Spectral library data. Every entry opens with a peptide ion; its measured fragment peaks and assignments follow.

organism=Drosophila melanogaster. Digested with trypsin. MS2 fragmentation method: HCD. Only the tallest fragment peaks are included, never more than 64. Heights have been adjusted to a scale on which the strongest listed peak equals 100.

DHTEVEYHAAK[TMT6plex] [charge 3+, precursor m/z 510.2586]
110.071 = 96 imm(H),
112.087 = 3,
113.071 = 3,
115.087 = 4,
116.071 = 4,
120.081 = 4,
136.076 = 16 imm(Y),
143.213 = 3,
154.061 = 3,
158.093 = 4,
166.061 = 3,
167.118 = 3,
175.119 = 16,
183.113 = 4,
183.939 = 3,
190.157 = 3,
201.124 = 8 int EV-CO,
203.103 = 4 int TE-CO,
209.103 = 5 int HA,
219.035 = 3,
225.099 = 12 a2,
227.066 = 3,
227.856 = 9,
228.113 = 3,
229.119 = 4 int EV,
230.170 = 19 cleaved tag,
230.779 = 3,
231.098 = 10 int TE,
236.067 = 9,
245.146 = 3,
249.053 = 4,
253.093 = 33 b2,
267.108 = 3,
285.532 = 3,
290.982 = 5,
299.172 = 3,
303.607 = 3,
328.209 = 12 y4(2+),
330.168 = 3 int TEV,
354.141 = 5 b3,
361.945 = 3,
376.277 = 16 y1,
439.451 = 3,
442.727 = 3,
447.313 = 22 y2,
456.990 = 49,
475.001 = 100,
483.184 = 5 b4,
493.011 = 10,
496.425 = 3,
514.670 = 3,
518.351 = 33 y3,
531.086 = 3,
655.410 = 5 y4,
818.475 = 3 y5,
924.626 = 3,
966.122 = 3,
1006.064 = 4,
1143.722 = 3
Estimated probability: 99%

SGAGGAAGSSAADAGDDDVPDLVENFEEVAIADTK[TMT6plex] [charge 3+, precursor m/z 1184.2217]
120.081 = 27 imm(F),
136.076 = 8,
159.092 = 7,
169.097 = 6,
175.119 = 7,
185.092 = 9 int PD-CO,
197.129 = 7 int VP,
201.124 = 10 int DL-CO,
213.087 = 59 int PD,
227.857 = 8,
229.119 = 13 int DL,
230.170 = 40 cleaved tag,
244.093 = 14 int EN,
259.093 = 8 int EE,
262.119 = 14 int NF,
277.119 = 11 int FE,
298.177 = 8,
312.131 = 7 b5-H2O,
326.172 = 57 int PDL,
330.109 = 8,
346.198 = 6,
376.277 = 52 y1,
379.235 = 7,
383.169 = 12 b6-H2O,
391.162 = 12 int ENF,
397.245 = 13,
401.179 = 7 b6,
403.111 = 7 int GDDD,
406.161 = 10 int FEE,
425.240 = 14 int VPDL,
427.196 = 9,
454.206 = 13 b7-H2O,
472.218 = 8 b7,
477.325 = 92 y2,
511.228 = 8 b8-H2O,
520.205 = 10 int ENFE,
554.284 = 19 int PDLVE,
560.233 = 6,
562.357 = 11,
592.352 = 58 y3,
633.395 = 7,
634.398 = 8,
645.379 = 6 y4-H2O,
663.389 = 100 y4,
668.327 = 10 int PDLVEN,
756.328 = 9 b11-H2O,
776.474 = 64 y5,
815.396 = 12,
827.368 = 7 b12-H2O,
833.511 = 8,
845.377 = 7 b12,
847.511 = 67 y6,
946.580 = 30 y7,
960.406 = 11 b13,
1073.482 = 7,
1075.621 = 16 y8,
1077.613 = 8,
1204.664 = 22 y9,
1351.732 = 7 y10,
1433.543 = 9 b18,
1465.776 = 8 y11,
1514.603 = 6 b19-H2O,
1532.610 = 11 b19,
1594.817 = 7 y12
Estimated probability: 99%